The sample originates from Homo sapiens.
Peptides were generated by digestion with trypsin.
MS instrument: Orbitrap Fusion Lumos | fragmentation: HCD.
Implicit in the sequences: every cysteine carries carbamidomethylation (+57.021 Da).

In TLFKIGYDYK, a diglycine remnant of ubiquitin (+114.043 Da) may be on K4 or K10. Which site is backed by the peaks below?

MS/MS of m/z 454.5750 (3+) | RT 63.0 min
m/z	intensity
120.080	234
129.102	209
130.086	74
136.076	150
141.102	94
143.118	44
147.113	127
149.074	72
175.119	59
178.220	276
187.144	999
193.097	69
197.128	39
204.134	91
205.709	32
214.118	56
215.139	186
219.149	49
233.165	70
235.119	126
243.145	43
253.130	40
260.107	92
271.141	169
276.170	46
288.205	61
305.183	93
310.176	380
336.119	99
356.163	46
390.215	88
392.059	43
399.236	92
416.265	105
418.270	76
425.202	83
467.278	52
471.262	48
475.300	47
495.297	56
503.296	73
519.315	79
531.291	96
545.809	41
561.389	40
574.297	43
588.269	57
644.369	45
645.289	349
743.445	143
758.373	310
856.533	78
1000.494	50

The site is K4, and the peptide is written TLFK[GG]IGYDYK. Supporting ion data: y2 at 310.176, y5 at 645.289 and y6 at 758.373. Fit: K4, not K10.

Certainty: 0.99
What each peak is: 147.113 y1 +K, 310.176 y2 +Y, 425.202 y3 +D, 588.269 y4 +Y, 645.289 y5 +G, 758.373 y6 +I, 574.297 y8²⁺ +FK[GG], 215.139 b2 +TL, 129.102 y1-H2O, 130.086 y1-NH3, 197.128 b2-H2O, 187.144 a2, 336.119 int. GYD, 390.215 int. FK[GG], 503.296 int. LFK[GG], 120.080 immonium F, 136.076 immonium Y